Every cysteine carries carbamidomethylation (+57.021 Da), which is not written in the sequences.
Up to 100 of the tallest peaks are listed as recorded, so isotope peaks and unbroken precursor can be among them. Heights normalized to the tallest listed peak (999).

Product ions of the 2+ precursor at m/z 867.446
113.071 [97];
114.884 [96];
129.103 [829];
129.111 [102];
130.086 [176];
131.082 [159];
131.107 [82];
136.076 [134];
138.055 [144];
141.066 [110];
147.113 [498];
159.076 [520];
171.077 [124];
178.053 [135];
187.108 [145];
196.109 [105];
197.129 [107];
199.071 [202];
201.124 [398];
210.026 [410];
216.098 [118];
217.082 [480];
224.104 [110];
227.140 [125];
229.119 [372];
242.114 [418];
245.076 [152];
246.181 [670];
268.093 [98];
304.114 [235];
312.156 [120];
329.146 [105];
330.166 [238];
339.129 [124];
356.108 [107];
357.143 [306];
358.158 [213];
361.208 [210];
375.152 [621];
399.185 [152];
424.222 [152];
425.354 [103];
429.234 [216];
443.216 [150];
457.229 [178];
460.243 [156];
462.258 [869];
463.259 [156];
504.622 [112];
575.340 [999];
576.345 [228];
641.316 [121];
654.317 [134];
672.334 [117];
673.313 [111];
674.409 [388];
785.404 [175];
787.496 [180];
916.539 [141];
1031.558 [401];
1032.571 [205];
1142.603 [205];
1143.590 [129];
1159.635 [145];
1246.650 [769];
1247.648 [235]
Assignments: 129.103 is y1-H2O, 130.086 is y1-NH3, 131.082 is a2, 141.066 is b2-H2O, 147.113 is y1, 159.076 is b2, 199.071 is internal-TD-H2O, 201.124 is internal-LS, 216.098 is internal-SQ, 217.082 is internal-TD, 229.119 is internal-DL, 242.114 is b3-H2O, 245.076 is internal-DE, 246.181 is y2, 304.114 is internal-STD, 312.156 is internal-TDL-H2O, 330.166 is internal-TDL, 357.143 is b4-H2O, 358.158 is internal-DEL, 361.208 is y3, 375.152 is b4, 429.234 is internal-VLTD, 457.229 is internal-DELV, 462.258 is y4, 463.259 is y4 13C, 575.340 is y5, 576.345 is y5 13C, 674.409 is y6, 787.496 is y7, 916.539 is y8, 1031.558 is y9, 1142.603 is y10-NH3, 1159.635 is y10, 1246.650 is y11, 1247.648 is y11 13C
Putative IDs: {"ASTDLSQDELVLTDVK": 0.99}
Modifications: none
Matched intensity: 74%
Residues whose order the peaks leave open: A1-S2, T3-D4

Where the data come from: Source species: Homo sapiens. Protein digestion was performed with trypsin. Fragment ions were generated by HCD.